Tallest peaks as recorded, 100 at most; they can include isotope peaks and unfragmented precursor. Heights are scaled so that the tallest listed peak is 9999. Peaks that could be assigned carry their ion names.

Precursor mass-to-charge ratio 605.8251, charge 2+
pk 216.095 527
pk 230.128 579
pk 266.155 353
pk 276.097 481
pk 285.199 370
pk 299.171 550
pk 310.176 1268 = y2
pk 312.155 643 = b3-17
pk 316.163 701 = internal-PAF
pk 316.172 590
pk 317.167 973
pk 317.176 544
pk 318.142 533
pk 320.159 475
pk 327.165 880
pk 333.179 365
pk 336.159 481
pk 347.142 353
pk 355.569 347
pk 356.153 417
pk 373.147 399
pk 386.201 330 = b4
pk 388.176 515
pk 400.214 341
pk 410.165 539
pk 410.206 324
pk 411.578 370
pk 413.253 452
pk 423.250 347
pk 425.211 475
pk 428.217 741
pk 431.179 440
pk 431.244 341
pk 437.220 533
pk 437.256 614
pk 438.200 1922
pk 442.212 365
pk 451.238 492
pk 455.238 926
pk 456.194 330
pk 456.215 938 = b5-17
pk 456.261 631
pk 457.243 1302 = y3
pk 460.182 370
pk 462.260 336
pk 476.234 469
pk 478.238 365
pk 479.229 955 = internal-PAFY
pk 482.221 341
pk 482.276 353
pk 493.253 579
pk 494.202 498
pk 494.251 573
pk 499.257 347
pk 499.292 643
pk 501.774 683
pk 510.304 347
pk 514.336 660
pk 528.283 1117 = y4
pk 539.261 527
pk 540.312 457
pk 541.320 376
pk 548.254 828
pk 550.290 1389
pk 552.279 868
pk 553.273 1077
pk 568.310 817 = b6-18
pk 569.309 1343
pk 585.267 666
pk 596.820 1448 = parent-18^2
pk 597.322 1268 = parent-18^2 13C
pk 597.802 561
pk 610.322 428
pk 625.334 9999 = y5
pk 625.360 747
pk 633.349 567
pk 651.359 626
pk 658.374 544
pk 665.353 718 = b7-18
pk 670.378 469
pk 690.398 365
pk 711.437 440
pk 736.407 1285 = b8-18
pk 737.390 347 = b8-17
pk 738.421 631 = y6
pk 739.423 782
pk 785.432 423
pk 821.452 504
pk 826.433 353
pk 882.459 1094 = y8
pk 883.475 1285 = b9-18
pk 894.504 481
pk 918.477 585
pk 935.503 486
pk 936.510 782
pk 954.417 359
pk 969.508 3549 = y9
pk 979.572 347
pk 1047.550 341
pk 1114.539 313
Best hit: QLSGSIPAFYK
Est. probability: 99%
Next best: none
Mods: none; Formula: C57H87N13O16; Calculated monoisotopic mass: 1209.6394 Da; Precursor mass error: -3.1 ppm; Bond coverage: 8 of 10; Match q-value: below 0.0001; Observed mass: 1209.636 Da; Residues the ladder does not order: Q1-L2, Y10-K11

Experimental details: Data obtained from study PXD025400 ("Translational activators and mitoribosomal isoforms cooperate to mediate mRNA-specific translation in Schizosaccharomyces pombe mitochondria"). Sample source (organism): Schizosaccharomyces pombe 927. The study identifies translational activators (Cbp7, Cbp8) and partners controlling Cytb and Cox1 synthesis in fission yeast mitochondria. cMyc-tagged Cbp7, Mrh5 and Ppr4 were immunoprecipitated from mitochondrial extracts, with an untagged wild type as control, and co-purifying proteins were identified by LC-MS/MS. Sample details: material: mitochondria; extract: anti-cMyc immunoprecipitate. Proteins were subjected to digestion with trypsin. Mass spectrometer used: timsTOF Pro.